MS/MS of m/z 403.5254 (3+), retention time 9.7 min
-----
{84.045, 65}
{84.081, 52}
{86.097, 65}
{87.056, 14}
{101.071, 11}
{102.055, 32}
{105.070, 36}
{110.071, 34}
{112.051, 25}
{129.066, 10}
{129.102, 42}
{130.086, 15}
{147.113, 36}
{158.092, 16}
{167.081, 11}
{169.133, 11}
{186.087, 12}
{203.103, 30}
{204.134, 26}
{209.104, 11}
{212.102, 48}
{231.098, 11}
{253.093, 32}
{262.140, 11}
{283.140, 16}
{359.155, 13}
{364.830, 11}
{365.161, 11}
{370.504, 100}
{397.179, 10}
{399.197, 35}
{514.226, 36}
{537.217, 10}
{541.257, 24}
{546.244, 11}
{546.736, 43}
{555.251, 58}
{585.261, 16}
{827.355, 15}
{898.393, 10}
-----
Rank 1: VPNANQADHDK
P(correct): 0.99
Alternatives: nothing close
PTMs: none; Precursor error: -3.1 ppm; Source protein: Thrombospondin-1 (THBS1, P07996); Precursor neutral mass: 1207.554 Da; Residues the ladder does not order: P2-N3, N5-Q6
What each peak is:
- y1, 147.11
- y2, 262.14
- y3, 399.20
- y4, 514.23
- y5, 585.26
- y7, 827.36
- y8, 898.39
- y10++, 555.25
- y10+++, 370.50
- y1-H2O, 129.10
- y1-NH3, 130.09
- y10-H2O++, 546.24
- y10-NH3++, 546.74
- a2, 169.13
- internal PNA, 283.14
- internal PNAN, 397.18
- imm Q-NH3, 84.05
- imm K-NH3, 84.08
- imm N, 87.06
- imm Q, 101.07
- imm H, 110.07

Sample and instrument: Organism(s): Homo sapiens. Sample conditions: material: peripheral blood mononuclear cell nuclear extract; treatment: none (nuclear proteome); extract: nuclear extract, FASP digest; method: label-free, SAX fractionation; fraction: SAX pH 3. Fragmentation type: HCD.